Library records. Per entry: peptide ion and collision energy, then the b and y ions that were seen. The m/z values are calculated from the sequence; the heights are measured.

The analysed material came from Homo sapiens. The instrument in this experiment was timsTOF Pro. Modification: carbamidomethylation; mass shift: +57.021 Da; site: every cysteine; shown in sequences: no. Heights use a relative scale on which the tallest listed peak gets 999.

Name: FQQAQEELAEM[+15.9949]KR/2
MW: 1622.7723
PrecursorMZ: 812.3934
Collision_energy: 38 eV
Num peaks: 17
276.134 322 b2
303.214 421 y2
404.193 368 b3
450.249 394 y3
475.230 355 b4
579.292 579 y4
603.289 243 b5
650.329 401 y5
732.331 296 b6
763.413 440 y6
861.374 256 b7
892.456 999 y7
974.458 276 b8
1021.498 66 y8
1149.557 223 y9
1220.594 611 y10
1348.653 506 y11

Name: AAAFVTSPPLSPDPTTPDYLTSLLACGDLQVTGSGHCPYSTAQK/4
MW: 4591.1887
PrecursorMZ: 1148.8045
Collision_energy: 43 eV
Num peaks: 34
214.119 535 b3
361.187 443 b4
460.255 549 b5
534.288 331 y5
561.303 520 b6
646.788 352 y12^2
648.335 528 b7
697.312 302 y13^2
697.352 345 y6
745.388 176 b8
746.846 514 y14^2
794.404 549 y7
810.875 281 y15^2
867.417 422 y16^2
924.931 331 y17^2
953.442 422 y18^2
954.435 520 y8
955.525 232 b10
1033.457 689 y19^2
1042.557 281 b11
1068.975 598 y20^2
1125.518 999 y21^2
1148.515 317 y10
1182.060 415 y22^2
1225.576 84 y23^2
1254.636 70 b13
1276.099 352 y24^2
1332.641 331 y25^2
1351.689 77 b14
1414.173 331 y26^2
1452.737 274 b15
1492.685 253 y14
1520.213 443 y28^2
1553.785 225 b16

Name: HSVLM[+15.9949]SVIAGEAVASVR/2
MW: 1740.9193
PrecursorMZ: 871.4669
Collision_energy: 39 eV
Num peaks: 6
324.167 999 b3
788.426 612 y8
859.463 265 y9
883.471 510 b8
972.547 979 y10
1158.648 673 y12

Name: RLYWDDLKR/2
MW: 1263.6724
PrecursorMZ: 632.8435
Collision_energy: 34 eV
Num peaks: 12
416.298 999 y3
433.256 407 b3
531.325 805 y4
619.335 440 b4
646.352 275 y5
734.362 279 b5
832.431 199 y6
849.389 635 b6
962.473 256 b7
995.495 204 y7
1090.568 109 b8
1108.579 185 y8

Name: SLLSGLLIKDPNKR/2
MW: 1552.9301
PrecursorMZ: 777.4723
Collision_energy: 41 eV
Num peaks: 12
401.239 999 b4
458.261 301 b5
514.310 752 y4
571.345 505 b6
629.337 666 y5
684.429 666 b7
757.432 666 y6
870.516 408 y7
983.600 612 y8
1040.635 236 b10
1096.684 365 y9
1240.737 333 y11

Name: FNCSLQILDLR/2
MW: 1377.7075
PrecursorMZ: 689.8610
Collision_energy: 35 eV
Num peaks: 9
262.119 680 b2
288.203 999 y2
403.230 420 y3
516.314 495 y4
629.398 336 y5
757.457 663 y6
870.541 504 y7
957.573 487 y8
1117.603 201 y9

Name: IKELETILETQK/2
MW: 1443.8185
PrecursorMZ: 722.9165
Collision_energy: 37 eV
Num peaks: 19
242.186 502 b2
275.171 319 y2
371.229 821 b3
376.219 786 y3
484.313 502 b4
505.262 999 y4
613.356 360 b5
618.346 502 y5
714.403 372 b6
731.430 325 y6
827.487 384 b7
832.477 290 y7
940.571 124 b8
961.520 497 y8
1069.614 260 b9
1074.604 420 y9
1170.662 443 b10
1203.647 360 y10
1331.742 124 y11

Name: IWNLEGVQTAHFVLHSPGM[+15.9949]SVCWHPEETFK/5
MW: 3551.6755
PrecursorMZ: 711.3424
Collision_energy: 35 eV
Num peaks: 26
294.181 331 y2
300.171 337 b2
375.687 611 y6^2
395.229 274 y3
414.214 706 b3
524.271 204 y4
527.298 146 b4
625.320 95 b11^2
653.314 64 y5
666.806 337 y10^2
710.322 999 y11^2
713.362 165 b6
750.367 732 y6
812.350 465 y13^2
860.877 528 y14^2
873.460 356 b15^2
887.426 375 y7
916.976 401 b16^2
1029.464 274 y17^2
1073.505 185 y8
1112.573 64 b10
1152.532 223 y19^2
1221.062 388 y20^2
1233.536 465 y9
1333.636 172 b23^2
1419.636 76 y11